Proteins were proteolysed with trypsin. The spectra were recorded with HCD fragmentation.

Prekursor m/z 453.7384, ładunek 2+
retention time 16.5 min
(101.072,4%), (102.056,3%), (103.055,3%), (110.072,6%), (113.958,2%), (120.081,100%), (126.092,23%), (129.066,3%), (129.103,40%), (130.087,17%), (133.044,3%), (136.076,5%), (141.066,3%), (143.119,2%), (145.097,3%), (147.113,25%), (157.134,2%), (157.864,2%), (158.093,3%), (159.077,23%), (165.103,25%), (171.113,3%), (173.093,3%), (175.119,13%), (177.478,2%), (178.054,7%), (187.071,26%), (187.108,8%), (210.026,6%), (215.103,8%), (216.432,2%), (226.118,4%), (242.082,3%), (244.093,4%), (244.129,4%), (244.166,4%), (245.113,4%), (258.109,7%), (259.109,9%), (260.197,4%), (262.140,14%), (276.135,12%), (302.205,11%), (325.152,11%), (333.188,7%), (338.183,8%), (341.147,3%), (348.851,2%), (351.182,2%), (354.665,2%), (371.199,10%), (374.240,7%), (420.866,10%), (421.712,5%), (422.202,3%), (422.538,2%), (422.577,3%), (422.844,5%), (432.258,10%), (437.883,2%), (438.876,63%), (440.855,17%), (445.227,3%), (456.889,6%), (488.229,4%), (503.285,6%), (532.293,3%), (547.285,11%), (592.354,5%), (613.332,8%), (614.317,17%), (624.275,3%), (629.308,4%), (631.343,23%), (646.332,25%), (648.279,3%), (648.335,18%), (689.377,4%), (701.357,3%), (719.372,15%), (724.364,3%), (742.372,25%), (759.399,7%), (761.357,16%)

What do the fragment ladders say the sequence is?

Neutral mass 905.462 Da (precursor m/z 453.7384, 2+).

In the y series, reading runs from the C-terminus and begins at water plus a proton (19.018):
y1 147.113: +128.095 = K
y2 260.197: +113.084 = L/I
y3 374.240: +114.043 = N
y4 503.285: +129.045 = E
y5 631.343: +128.058 = Q
y6 759.399: +128.056 = Q
Last y -> MH+ (whole peptide): 147.07 = F

Peptide matched to the spectrum: FQQENLK, computed mass 905.461 Da. Note that the steps do not separate L from I.

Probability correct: 99%
Annotation:
* 101.072 = imm. Q
* 102.056 = imm. E
* 120.081 = imm. F
* 129.103 = y(1)-H2O
* 130.087 = y(1)-NH3
* 147.113 = y(1)
* 259.109 = b(2)-NH3
* 260.197 = y(2)
* 276.135 = b(2)
* 371.199 = y(6)-H2O++
* 374.240 = y(3)
* 445.227 = p-NH3++
* 503.285 = y(4)
* 613.332 = y(5)-H2O
* 614.317 = y(5)-NH3
* 631.343 = y(5)
* 742.372 = y(6)-NH3
* 759.399 = y(6)